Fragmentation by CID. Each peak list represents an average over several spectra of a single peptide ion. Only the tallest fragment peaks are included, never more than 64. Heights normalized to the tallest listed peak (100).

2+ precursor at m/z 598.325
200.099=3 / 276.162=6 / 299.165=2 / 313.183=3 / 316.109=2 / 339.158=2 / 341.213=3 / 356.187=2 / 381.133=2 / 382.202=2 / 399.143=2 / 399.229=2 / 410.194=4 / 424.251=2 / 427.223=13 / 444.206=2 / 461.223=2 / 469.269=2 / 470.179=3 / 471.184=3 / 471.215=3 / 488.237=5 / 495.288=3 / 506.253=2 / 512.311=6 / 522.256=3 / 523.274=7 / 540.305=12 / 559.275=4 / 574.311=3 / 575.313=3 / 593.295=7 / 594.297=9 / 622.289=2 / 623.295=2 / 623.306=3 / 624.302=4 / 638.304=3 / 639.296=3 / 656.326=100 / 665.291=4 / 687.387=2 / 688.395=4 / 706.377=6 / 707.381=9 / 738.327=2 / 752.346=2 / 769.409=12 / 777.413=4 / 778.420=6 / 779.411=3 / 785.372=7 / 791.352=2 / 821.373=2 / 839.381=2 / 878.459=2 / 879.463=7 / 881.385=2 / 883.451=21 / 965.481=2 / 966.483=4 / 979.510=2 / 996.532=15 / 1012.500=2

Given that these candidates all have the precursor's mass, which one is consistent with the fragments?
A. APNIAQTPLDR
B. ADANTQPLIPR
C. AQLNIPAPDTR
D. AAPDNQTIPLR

C
In terms of matched b and y ions, the counts are 0 for A, 0 for B, 11 for C and 0 for D.

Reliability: 0.99
Assigned peaks: 656.33 is y6, 883.45 is y8, 996.53 is y9, 427.22 is b4, 540.31 is b5, 769.41 is y7, 523.27 is b5-NH3, 276.16 is y2, 512.31 is a5, 488.24 is y4, 559.28 is y5, 410.19 is b4-NH3, 471.22 is y4-NH3, 313.18 is b3, 200.10 is b2, 341.21 is int LNI, 639.30 is y6-NH3, 979.51 is y9-NH3, 469.27 is int QLNI, 356.19 is int QLN, 399.23 is a4